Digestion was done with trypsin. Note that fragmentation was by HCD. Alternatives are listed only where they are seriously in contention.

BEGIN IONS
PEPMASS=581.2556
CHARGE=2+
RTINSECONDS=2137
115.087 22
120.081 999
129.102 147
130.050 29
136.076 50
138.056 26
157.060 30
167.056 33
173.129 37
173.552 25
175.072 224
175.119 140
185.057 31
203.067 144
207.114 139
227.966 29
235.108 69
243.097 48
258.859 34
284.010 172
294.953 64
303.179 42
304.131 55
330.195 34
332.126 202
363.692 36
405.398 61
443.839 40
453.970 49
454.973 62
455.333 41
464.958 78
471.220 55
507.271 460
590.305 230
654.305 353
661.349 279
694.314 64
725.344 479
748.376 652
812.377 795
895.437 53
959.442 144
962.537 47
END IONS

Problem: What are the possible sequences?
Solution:
- DSFSAM[+15.9949]GFQR, 99%

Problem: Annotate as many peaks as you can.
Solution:
* 175.119 = y1
* 303.179 = y2
* 507.271 = y4
* 654.305 = y5
* 725.344 = y6
* 812.377 = y7
* 959.442 = y8
* 203.067 = b2
* 590.305 = y5-CH4SO
* 661.349 = y6-CH4SO
* 748.376 = y7-CH4SO
* 471.220 = y8-H2O++
* 185.057 = b2-H2O
* 332.126 = b3-H2O
* 175.072 = a2
* 207.114 = internal SF-CO
* 235.108 = internal SF
* 120.081 = immonium F

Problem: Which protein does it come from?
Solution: Atypical kinase COQ8A, mitochondrial (COQ8A, Q8NI60), residues 151 to 160.

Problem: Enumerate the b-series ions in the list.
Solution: b2.

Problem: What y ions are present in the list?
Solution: y1, y2, y4, y5, y6, y7 and y8.